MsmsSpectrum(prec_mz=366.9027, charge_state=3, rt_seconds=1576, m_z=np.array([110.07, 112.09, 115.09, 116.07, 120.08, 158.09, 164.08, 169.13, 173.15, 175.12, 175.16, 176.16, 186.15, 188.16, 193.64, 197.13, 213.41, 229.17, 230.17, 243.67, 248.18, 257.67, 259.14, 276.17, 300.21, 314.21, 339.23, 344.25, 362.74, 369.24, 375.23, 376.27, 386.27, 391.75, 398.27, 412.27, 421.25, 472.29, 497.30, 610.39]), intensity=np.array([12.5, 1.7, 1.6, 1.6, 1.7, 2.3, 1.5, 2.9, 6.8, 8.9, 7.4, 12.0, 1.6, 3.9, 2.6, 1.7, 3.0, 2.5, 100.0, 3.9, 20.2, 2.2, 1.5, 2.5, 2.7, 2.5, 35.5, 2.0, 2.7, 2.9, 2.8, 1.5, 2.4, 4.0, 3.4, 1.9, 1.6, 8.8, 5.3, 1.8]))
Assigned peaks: y(1) (175.12) | y(2) (276.17) | y(3) (375.23) | y(4) (472.29) | b(1) (386.27) | b(1)^2 (193.64) | b(2)^2 (257.67) | b(3)^2 (314.21) | b(4)^2 (362.74) | b(5)^2 (412.27) | y(1)-17 (158.09) | y(2)-17 (259.14) | b(2)-17 (497.30) | b(3)-17 (610.39) | immonium R-17 (112.09) | intact tag (230.17)
ID: [+229.1629]-RQLPVTR - 0.99
Theoretical neutral mass: 1097.6872 Da
Mass error: -0.9 ppm
Explained intensity: 52%
Cleavages seen: 6 of 6
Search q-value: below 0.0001
Residues the ladder does not order: none

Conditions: The sample derives from Equus caballus. Recorded for this sample: strain: Thoroughbred; material: gluteus medius muscle; mixed groups: 5 RER-susceptible and 5 control horses in one TMT11 multiplex. Digested with trypsin. Tandem mass spectra were obtained on Q Exactive HF.